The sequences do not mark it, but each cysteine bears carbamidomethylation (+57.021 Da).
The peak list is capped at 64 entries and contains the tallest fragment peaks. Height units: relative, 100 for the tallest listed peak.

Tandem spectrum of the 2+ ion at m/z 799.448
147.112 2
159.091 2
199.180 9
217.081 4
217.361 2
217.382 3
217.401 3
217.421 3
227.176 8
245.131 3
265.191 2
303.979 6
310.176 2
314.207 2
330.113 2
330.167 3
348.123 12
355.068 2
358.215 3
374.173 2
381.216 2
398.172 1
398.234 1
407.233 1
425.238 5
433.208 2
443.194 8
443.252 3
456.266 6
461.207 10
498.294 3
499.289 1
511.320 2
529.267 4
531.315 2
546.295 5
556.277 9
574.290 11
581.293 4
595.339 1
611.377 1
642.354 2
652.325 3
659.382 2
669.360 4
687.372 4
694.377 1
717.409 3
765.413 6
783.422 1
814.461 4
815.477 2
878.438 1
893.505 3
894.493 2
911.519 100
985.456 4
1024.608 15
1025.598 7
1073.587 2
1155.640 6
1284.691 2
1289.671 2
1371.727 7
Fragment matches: y1 = 147.11, y5 = 531.32, y7 = 717.41, y8 = 814.46, y9 = 911.52, y9(2+) = 456.27, y10 = 1024.61, y11 = 1155.64, y12 = 1284.69, y13 = 1371.73, b2 = 227.18, b3 = 314.21, b4 = 443.25, b5 = 574.29, b6 = 687.37, y9-H2O = 893.51, y9-NH3 = 894.49, b4-H2O = 425.24, b5-H2O = 556.28, b6-H2O = 669.36, a2 = 199.18, a5 = 546.30, a6 = 659.38, int. SE = 217.08, int. ML = 245.13, int. SEM-H2O = 330.11, int. LSE = 330.17, int. SEM = 348.12, int. EML = 374.17, int. PPSV = 381.22, int. LSEM = 461.21, int. PPSVAE = 581.29
Peptide candidates: {"LLSEMLPPSVAEALK": "confident"}
Chemical formula: C72H124N16O22S; Share of listed intensity explained: 75%; Protein match: Retinal guanylyl cyclase 2 isoform X1 (gucy2f, A0AC58H9Z6); Position in protein: 857-871; Taxon: Danio rerio; Observed mass: 1596.881 Da

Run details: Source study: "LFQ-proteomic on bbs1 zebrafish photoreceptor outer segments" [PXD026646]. The analysed material came from Danio rerio. Sample details: material: photoreceptor outer segments (retina); genotype: wild type sibling; time: adult, 5 months; extract: sucrose gradient enriched outer segments. Digestion protease: trypsin. For these measurements the instrument was Q Exactive HF and fragmentation was done by HCD.